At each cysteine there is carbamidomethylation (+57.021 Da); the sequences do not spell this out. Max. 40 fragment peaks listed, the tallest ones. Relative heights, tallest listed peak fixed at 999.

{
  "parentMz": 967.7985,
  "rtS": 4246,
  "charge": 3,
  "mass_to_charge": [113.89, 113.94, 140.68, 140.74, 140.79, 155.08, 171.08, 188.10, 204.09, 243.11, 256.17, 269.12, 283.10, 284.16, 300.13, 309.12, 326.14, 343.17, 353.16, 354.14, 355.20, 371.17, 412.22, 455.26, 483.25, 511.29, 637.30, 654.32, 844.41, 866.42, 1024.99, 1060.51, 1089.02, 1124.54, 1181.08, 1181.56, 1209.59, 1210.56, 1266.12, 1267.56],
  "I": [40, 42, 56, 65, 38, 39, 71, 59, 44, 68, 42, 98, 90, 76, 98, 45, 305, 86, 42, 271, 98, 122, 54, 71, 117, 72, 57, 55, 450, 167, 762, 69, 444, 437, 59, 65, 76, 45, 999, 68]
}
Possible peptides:
#1 GANGAP[Oxidation]GIAGAP[Oxidation]GFP[Oxidation]GARGP[Oxidation]SGPQGP[Oxidation]GGPP[Oxidation]GPK: 0.15
#2 GANGAP[Oxidation]GIAGAP[Oxidation]GFP[Oxidation]GARGPSGP[Oxidation]QGP[Oxidation]GGPP[Oxidation]GPK: 0.15
The doubt is over which residue is modified.
Precursor neutral mass: 2900.374 Da
Assignments (first sequence): 155.08 [internal-GP], 171.08 [internal-P[Oxidation]G], 243.11 [b3], 283.10 [b4-NH3], 284.16 [y3-NH3], 300.13 [b4], 343.17 [a5], 353.16 [b5-H2O], 354.14 [b5-NH3], 355.20 [internal-AP[Oxidation]GI], 371.17 [b5], 412.22 [internal-P[Oxidation]GIAG], 483.25 [internal-P[Oxidation]GIAGA], 511.29 [y5], 637.30 [b8-NH3], 654.32 [b8], 866.42 [y19++], 1024.99 [y22++], 1060.51 [y23++], 1089.02 [y24++], 1124.54 [y25++], 1181.08 [y26++], 1209.59 [y27++], 1266.12 [y28++]

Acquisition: Taxon: Homo sapiens. Sample conditions: material: brain; extract: sarkosyl-insoluble fraction; method: label-free LC-MS/MS, Q Exactive Plus. Digestion of the proteins employed trypsin. Precursors were fragmented using HCD.